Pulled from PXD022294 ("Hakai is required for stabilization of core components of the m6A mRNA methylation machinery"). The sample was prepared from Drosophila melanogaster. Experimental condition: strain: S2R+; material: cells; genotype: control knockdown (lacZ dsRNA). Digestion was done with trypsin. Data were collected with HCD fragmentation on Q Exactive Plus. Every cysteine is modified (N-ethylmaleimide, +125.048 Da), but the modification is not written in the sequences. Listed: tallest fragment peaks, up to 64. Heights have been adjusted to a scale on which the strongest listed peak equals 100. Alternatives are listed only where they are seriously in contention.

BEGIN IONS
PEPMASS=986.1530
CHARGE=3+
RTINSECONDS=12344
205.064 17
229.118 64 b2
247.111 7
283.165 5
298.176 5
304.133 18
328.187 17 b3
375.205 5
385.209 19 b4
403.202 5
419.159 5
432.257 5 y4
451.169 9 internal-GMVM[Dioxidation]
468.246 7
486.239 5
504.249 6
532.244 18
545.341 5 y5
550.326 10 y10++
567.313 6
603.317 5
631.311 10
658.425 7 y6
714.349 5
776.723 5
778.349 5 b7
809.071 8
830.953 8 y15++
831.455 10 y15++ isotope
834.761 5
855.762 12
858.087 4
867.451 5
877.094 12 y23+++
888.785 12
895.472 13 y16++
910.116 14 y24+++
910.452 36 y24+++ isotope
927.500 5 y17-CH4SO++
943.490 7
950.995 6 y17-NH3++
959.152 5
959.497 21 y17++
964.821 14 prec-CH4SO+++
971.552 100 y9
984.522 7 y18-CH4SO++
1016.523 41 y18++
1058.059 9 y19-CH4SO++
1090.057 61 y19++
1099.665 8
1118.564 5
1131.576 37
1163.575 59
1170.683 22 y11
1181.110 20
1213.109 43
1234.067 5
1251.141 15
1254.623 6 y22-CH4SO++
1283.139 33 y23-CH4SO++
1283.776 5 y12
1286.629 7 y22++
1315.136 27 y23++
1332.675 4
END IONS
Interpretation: DLVGMVM[Dioxidation]FNQETM[Oxidation]EIAKPSELLASVR - weak, 60%; DLVGM[Dioxidation]VMFNQETM[Oxidation]EIAKPSELLASVR - very weak, 30%
Protein's organism: Drosophila melanogaster; Precursor neutral mass: 2955.437 Da